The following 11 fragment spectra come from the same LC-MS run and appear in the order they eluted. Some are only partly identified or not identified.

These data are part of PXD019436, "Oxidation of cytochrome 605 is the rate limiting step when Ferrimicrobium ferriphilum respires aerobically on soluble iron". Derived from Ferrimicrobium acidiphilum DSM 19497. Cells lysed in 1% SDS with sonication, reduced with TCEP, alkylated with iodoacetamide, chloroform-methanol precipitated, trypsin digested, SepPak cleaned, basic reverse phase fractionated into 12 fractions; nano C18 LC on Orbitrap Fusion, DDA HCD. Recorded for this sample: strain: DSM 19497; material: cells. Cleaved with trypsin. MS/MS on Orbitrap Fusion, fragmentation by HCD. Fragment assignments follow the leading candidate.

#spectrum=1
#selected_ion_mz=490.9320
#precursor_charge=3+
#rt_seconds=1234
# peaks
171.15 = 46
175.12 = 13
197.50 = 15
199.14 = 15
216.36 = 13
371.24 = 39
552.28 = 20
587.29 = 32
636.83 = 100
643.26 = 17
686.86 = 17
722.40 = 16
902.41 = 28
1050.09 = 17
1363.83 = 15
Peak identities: {"175.12": "y1 +R", "371.24": "y3 +PV", "722.40": "y6 +HVD", "587.29": "y11^2", "636.83": "y12^2 +V", "199.14": "b2 +VV", "171.15": "a2"}
Best hit: VVVADGHAHVDPVR - fairly confident

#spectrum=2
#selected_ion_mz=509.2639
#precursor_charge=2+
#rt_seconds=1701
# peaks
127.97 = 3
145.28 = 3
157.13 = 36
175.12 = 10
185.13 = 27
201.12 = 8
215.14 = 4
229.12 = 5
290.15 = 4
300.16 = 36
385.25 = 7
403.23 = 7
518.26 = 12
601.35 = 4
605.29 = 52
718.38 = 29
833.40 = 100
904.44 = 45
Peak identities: {"175.12": "y1 +R", "290.15": "y2 +D", "403.23": "y3 +I", "518.26": "y4 +D", "605.29": "y5 +S", "718.38": "y6 +L", "833.40": "y7 +D", "904.44": "y8 +A", "185.13": "b2 +LA", "300.16": "b3 +D", "157.13": "a2", "201.12": "internal LS", "229.12": "internal DL"}
Best hit: LADLSDIDR - confident

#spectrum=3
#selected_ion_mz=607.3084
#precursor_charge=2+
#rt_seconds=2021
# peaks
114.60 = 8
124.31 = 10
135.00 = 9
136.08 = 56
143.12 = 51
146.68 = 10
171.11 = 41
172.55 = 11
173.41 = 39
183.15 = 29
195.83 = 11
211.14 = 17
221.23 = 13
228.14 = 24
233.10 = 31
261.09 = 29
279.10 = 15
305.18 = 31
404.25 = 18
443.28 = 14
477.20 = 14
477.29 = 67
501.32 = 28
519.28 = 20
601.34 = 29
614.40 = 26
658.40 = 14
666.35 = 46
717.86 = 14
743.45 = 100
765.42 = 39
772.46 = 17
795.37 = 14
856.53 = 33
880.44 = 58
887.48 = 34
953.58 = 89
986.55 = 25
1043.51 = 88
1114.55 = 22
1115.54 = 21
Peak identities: {"305.18": "y3 +TGK", "404.25": "y4 +V", "519.28": "y5 +D", "666.35": "y6 +F", "765.42": "y7 +V", "880.44": "y8 +D", "1043.51": "y9 +Y", "1114.55": "y10 +A", "171.11": "b2 +VA", "143.12": "a2", "477.20": "internal DVFD", "136.08": "imm Y"}
Best hit: VAYDVFDVTGK - confident

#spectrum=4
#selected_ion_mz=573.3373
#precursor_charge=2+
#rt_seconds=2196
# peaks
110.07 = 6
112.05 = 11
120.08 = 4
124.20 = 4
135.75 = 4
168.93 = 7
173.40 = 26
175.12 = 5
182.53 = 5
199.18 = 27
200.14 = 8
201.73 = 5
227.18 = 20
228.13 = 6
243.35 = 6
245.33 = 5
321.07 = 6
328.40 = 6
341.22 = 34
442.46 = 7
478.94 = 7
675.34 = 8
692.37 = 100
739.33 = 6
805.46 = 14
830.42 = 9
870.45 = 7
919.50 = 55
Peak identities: {"175.12": "y1 +R", "692.37": "y6", "805.46": "y7 +L", "919.50": "y8 +N", "227.18": "b2 +LL", "341.22": "b3 +N", "199.18": "a2", "200.14": "internal LN-CO", "228.13": "internal LN"}
Best hit: LLNLPYSGLR - fairly confident

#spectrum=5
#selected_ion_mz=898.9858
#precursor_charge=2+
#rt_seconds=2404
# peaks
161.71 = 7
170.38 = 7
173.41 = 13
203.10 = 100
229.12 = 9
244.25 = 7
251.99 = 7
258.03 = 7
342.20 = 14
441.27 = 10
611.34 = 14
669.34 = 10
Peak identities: {"203.10": "y2 +PS", "229.12": "b2 +DL", "342.20": "b3 +L", "441.27": "b4 +V", "611.34": "b6-H2O"}
Best hit: DLLVSTPVTVSANPTVPS - tentative

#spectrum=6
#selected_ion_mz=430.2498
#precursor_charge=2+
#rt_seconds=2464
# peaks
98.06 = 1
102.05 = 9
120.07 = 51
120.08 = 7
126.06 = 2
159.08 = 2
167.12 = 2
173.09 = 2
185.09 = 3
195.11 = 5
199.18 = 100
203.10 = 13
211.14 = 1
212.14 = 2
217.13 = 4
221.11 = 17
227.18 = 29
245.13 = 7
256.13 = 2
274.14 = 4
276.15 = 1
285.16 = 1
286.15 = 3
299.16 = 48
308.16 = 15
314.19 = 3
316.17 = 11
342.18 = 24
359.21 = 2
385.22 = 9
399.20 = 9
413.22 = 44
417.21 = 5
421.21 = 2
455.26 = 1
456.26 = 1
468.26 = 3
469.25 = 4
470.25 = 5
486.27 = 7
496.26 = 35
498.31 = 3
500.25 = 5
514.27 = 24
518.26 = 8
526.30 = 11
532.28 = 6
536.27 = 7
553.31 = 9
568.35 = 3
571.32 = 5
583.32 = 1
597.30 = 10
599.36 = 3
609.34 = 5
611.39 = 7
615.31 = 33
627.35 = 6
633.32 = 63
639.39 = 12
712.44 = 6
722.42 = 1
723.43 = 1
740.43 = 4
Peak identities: {"120.07": "y1 +T", "221.11": "y2 +T", "536.27": "y5 +PFA", "633.32": "y6 +P", "227.18": "b2 +LL", "568.35": "b5 +PPF", "639.39": "b6 +A", "740.43": "b7 +T", "102.05": "y1-H2O", "203.10": "y2-H2O", "274.14": "y3-H2O", "421.21": "y4-H2O", "518.26": "y5-H2O", "615.31": "y6-H2O", "722.42": "b7-H2O", "199.18": "a2", "611.39": "a6", "712.44": "a7", "167.12": "internal PP-CO", "173.09": "internal AT", "195.11": "internal PP", "211.14": "internal LP", "217.13": "internal PF-CO", "245.13": "internal PF", "316.17": "internal PFA", "342.18": "internal PPF", "413.22": "internal PPFA", "417.21": "internal PFAT", "455.26": "internal LPPF", "514.27": "internal PPFAT", "120.08": "imm F"}
Best hit: LLPPFATT - confident

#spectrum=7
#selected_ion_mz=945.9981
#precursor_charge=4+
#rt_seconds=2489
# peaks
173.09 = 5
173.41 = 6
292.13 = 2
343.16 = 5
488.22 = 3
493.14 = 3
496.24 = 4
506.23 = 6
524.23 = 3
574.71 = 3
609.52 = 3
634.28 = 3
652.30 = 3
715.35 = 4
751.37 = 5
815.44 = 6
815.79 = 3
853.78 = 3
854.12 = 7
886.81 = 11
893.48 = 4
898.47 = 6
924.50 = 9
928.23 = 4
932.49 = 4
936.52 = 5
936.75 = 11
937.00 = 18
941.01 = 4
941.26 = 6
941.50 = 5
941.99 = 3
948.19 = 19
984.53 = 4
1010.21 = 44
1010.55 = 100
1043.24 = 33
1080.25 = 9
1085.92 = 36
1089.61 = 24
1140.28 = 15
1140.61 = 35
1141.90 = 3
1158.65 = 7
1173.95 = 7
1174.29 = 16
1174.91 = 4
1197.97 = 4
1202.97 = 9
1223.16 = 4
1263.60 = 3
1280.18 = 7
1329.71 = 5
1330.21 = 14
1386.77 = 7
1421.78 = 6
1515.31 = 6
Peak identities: {"941.01": "y18^2", "984.53": "y19^2 +S", "1089.61": "y21^2 +PI", "815.44": "y23^3 +EH", "1280.18": "y24^2 +D", "853.78": "y24^3", "1329.71": "y25^2 +V", "886.81": "y25^3", "924.50": "y26^3 +I", "1421.78": "y27^2 +A", "948.19": "y27^3", "1010.21": "y28^3 +W", "1043.24": "y29^3 +V", "1085.92": "y30^3 +Q", "1140.28": "y31^3 +Y", "1173.95": "y32^3 +T", "1202.97": "y33^3 +S", "173.09": "b2 +AT", "524.23": "b5 +STY", "652.30": "b6 +Q", "751.37": "b7 +V", "941.50": "y9-H2O", "343.16": "b4-H2O", "506.23": "b5-H2O", "634.28": "b6-H2O", "496.24": "a5", "941.26": "precursor-NH3^4", "292.13": "internal YQ", "1010.55": "y28^3 M+1", "1140.61": "y31^3 M+1", "1174.29": "y32^3 M+1", "1330.21": "y25^2 M+1"}
Best hit: ATSTYQVWAIVDEHPISLGLLGNRPTVSVFHTGGR picked at isotope +2 - fairly confident

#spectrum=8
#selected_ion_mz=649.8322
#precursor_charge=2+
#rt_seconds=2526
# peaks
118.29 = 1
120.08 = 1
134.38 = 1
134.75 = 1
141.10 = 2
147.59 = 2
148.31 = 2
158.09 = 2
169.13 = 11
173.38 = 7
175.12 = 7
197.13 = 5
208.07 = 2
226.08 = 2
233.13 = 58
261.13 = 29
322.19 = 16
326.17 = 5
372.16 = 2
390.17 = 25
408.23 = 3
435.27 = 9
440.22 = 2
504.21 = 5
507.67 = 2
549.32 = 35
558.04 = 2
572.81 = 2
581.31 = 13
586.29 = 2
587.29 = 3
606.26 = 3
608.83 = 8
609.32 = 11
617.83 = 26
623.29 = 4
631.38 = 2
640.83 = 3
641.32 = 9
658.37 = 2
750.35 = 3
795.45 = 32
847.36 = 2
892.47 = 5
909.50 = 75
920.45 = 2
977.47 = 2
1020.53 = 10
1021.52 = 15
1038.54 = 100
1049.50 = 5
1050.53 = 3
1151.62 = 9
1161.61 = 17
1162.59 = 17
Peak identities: {"175.12": "y1 +R", "322.19": "y2 +F", "435.27": "y3 +I", "549.32": "y4 +N", "795.45": "y6 +FV", "909.50": "y7 +N", "1038.54": "y8 +Q[+0.9840]", "1151.62": "y9 +L", "261.13": "b2 +M[+15.9949]L", "390.17": "b3 +Q[+0.9840]", "504.21": "b4 +N", "750.35": "b6 +FV", "977.47": "b8 +NI", "158.09": "y1-NH3", "892.47": "y7-NH3", "1021.52": "y8-NH3", "197.13": "b2-CH4SO", "326.17": "b3-CH4SO", "372.16": "b3-H2O", "440.22": "b4-CH4SO", "847.36": "b7-NH3", "233.13": "a2", "617.83": "precursor-CH4SO^2", "640.83": "precursor-H2O^2", "641.32": "precursor-NH3^2", "120.08": "imm F"}
Best hit: M[+15.9949]LQ[+0.9840]NFVNIFR - confident

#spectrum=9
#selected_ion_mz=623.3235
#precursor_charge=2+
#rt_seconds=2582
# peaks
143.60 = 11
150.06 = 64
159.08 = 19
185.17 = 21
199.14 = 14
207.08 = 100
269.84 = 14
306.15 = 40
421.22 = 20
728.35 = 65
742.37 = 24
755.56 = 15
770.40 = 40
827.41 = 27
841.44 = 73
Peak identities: {"150.06": "y1 +M", "207.08": "y2 +G", "306.15": "y3 +V", "770.40": "b7", "841.44": "b8 +A", "185.17": "a2", "199.14": "internal VV"}
Best hit: VIEDIEAAVVGM - fairly confident

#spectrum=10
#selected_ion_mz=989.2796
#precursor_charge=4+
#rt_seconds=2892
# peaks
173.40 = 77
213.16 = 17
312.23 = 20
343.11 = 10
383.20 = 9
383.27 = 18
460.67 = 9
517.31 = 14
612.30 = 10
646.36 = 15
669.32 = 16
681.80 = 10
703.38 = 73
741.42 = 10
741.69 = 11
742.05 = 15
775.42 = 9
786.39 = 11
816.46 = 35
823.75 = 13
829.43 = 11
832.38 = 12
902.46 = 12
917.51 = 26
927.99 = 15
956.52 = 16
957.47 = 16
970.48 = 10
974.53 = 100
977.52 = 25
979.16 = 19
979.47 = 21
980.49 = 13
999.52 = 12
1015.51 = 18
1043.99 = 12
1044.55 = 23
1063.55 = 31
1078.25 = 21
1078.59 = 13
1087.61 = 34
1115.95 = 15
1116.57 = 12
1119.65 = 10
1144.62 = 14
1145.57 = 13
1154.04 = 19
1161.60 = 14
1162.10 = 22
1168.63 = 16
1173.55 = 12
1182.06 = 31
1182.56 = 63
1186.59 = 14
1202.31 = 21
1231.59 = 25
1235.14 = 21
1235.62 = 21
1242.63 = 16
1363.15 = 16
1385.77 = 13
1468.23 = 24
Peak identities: {"517.31": "y4", "646.36": "y5 +E", "703.38": "y6 +G", "816.46": "y7 +I", "917.51": "y8 +T", "974.53": "y9 +G", "1087.61": "y10 +L", "1385.77": "y13 +GQL", "999.52": "y28^3", "213.16": "b2 +LV", "312.23": "b3 +V", "383.27": "b4 +A", "927.99": "b18^2", "977.52": "b19^2 +V", "1063.55": "b21^2 +GD", "1161.60": "b23^2 +PV", "1235.14": "b24^2 +F", "956.52": "y9-H2O", "1162.10": "b23^2 M+1"}
Best hit: LVVAPSSGVFRPEAANC[+57.0215]VVGDPVFVGQLLGTIGETQIR picked at isotope +1 - fairly confident

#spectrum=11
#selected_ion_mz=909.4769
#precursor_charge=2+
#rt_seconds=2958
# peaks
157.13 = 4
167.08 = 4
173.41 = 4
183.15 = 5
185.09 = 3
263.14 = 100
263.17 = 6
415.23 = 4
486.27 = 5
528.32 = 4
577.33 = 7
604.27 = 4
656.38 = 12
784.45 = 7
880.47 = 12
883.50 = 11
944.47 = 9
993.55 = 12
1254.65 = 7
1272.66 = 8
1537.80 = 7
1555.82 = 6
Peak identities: {"263.14": "y2 +PF", "486.27": "b5", "656.38": "b7 +GL", "784.45": "b9 +GA", "883.50": "b10 +V", "1272.66": "b14", "1555.82": "b17 +PSV", "993.55": "b11-H2O", "1254.65": "b14-H2O", "1537.80": "b17-H2O", "167.08": "internal SP-H2O", "185.09": "internal SP", "415.23": "internal PLFG", "528.32": "internal PLFGL"}
Best hit: GAPLFGLGAVQSSSPSVPF - fairly confident